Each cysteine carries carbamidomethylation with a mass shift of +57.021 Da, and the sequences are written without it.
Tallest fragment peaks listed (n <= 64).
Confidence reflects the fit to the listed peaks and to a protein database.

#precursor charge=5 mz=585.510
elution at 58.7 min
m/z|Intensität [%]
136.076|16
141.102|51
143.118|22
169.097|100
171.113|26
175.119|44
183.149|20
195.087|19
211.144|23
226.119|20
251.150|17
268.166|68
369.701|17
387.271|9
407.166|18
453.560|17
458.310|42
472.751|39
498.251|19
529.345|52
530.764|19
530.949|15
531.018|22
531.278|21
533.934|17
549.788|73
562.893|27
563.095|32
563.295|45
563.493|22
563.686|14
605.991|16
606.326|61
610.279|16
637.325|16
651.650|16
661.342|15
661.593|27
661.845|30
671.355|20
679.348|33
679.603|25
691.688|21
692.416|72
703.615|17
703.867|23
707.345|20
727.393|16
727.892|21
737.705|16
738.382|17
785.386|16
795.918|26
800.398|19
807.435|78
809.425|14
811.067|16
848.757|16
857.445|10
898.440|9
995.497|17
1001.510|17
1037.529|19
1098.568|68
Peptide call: IPAVLYGHGAEPQHLELPGHDYAAVLR, 0.99
Mods: none; Elemental formula: C134H203N37O37; Monoisotopic mass: 2922.5141 Da; Bond coverage: 15 of 26; Protein: Large ribosomal subunit protein bL25 (rplY, P9WHB5); Order not fixed by the main ion series: A3-H8, G9-E11, P12-Q13, L15-E16, D21-Y22, V25-L26
Annotation: 136.076 [Y immonium]; 141.102 [int(PA-CO)]; 143.118 [int(AV-CO)]; 169.097 [int(PA)]; 171.113 [int(AV)]; 175.119 [y1]; 183.149 [a2]; 195.087 [int(GH)]; 211.144 [b2]; 226.119 [int(PQ)]; 251.150 [int(HL)]; 268.166 [int(PAV)]; 387.271 [y3]; 407.166 [int(PGHD)]; 458.310 [y4]; 472.751 [y8 2+]; 529.345 [y5]; 530.949 [y14 3+]; 531.278 [y14 3+ 13C]; 549.788 [y10 2+]; 562.893 [y26 5+]; 563.095 [y26 5+ 13C]; 563.295 [y26 5+ 13C2]; 563.493 [y26 5+ 13C3]; 605.991 [y16 3+]; 606.326 [y11 2+]; 661.845 [y12-H2O 2+]; 691.688 [y19 3+]; 727.393 [y13 2+]; 727.892 [y13 2+ 13C]; 795.918 [y14 2+]; 807.435 [y7]; 1001.510 [y9]; 1098.568 [y10]

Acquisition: Species of origin: Mycobacterium tuberculosis TBR27. Membrane domains of Mycobacterium tuberculosis were separated by sucrose density gradient into the inner membrane domain (IMD) and the conventional plasma membrane-cell wall fraction (PM-CW). Proteomes were compared in biological triplicates. A separate IP experiment used PyrD-HA to purify IMD vesicles, with wild-type as negative control. Recorded for this sample: material: inner membrane domain fraction; medium: Middlebrook 7H9 with OADC. The protease used was trypsin. Measured on Q Exactive.